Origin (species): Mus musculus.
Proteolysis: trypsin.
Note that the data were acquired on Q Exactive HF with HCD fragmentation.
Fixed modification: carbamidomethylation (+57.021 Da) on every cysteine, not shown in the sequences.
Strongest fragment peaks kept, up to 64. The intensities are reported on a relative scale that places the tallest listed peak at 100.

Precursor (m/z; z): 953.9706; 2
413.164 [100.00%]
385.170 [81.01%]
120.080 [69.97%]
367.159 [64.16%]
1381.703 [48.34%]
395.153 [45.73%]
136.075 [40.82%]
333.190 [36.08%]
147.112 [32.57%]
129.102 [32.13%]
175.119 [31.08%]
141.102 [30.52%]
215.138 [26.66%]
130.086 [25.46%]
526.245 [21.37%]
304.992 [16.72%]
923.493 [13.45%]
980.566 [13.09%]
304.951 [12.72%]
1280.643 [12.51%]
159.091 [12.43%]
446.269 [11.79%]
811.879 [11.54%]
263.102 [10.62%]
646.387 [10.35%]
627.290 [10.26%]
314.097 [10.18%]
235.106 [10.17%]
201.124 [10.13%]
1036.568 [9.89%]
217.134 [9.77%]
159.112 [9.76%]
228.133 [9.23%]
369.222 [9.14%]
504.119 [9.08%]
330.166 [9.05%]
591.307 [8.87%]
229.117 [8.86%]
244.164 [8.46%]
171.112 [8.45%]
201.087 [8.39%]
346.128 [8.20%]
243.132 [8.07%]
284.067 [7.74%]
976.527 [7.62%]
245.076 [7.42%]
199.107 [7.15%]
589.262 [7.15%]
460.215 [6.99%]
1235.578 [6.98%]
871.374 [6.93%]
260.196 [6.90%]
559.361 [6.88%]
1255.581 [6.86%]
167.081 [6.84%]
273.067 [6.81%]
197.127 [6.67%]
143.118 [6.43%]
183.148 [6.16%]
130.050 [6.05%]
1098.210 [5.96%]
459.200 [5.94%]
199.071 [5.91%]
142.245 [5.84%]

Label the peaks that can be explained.
147.112 y1, 333.190 y2, 446.269 y3, 559.361 y4, 646.387 y5, 923.493 y7, 1036.568 y8, 1280.643 y10, 1381.703 y11, 314.097 b3, 413.164 b4, 526.245 b5, 627.290 b6, 871.374 b8, 129.102 y1-H2O, 130.086 y1-NH3, 395.153 b4-H2O, 199.071 a2, 385.170 a4, 197.127 internal-IT-H2O, 201.124 internal-SL, 215.138 internal-IT, 228.133 internal-IN, 243.132 internal-EI, 245.076 internal-DE, 330.166 internal-ITD, 136.075 imm. Y, 159.091 imm. W

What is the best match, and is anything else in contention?
1. [-17.0265]-QDSVITDEINYSLIWK: 99%

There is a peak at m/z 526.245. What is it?
m/z 526.245: b5, the first 5 residues (QDSVI), charge 1+.